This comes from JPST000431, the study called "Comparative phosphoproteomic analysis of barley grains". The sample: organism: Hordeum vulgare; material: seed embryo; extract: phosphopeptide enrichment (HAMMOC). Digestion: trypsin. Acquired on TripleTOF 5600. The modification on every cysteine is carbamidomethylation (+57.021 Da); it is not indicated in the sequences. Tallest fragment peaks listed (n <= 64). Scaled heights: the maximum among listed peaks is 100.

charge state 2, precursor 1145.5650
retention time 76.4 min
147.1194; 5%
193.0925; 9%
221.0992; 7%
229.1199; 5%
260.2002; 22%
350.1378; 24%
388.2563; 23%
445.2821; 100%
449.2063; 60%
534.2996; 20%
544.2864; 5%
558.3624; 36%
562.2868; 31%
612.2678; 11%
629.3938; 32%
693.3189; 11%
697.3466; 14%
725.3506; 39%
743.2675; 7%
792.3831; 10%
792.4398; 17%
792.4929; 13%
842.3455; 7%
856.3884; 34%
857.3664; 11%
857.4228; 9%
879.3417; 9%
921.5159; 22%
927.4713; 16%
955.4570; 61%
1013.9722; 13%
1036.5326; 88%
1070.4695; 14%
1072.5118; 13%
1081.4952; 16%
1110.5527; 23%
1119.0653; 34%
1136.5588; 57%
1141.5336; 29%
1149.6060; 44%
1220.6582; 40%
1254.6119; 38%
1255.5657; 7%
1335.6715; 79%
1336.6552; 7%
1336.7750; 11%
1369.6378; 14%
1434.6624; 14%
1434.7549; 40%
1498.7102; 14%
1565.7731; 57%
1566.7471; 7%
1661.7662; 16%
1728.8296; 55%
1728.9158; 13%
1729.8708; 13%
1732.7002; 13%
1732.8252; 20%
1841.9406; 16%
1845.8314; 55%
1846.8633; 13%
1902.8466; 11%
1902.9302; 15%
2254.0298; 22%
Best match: GYEVLYMVDAIDEYAIGQLK
Confidence: weak, 50%
Not ruled out: GYEVIYMVDAIDEYAIGQLK, weak, 50%
The sequence fits with Ile and with Leu.
Neutral mass: 2289.115 Da
Identified fragments for the first candidate:
229.1199,internal EV
260.2002,y2
350.1378,b3
388.2563,y3
445.2821,y4
449.2063,b4
544.2864,b5-H2O
558.3624,y5
562.2868,b5
629.3938,y6
725.3506,b6
856.3884,b7
921.5159,y8
927.4713,a8
955.4570,b8
1036.5326,y9
1070.4695,b9
1136.5588,prec-H2O^2
1141.5336,b10
1149.6060,y10
1220.6582,y11
1254.6119,b11
1335.6715,y12
1369.6378,b12
1434.7549,y13
1565.7731,y14
1661.7662,b14
1728.8296,y15
1841.9406,y16
1845.8314,b16
1902.8466,b17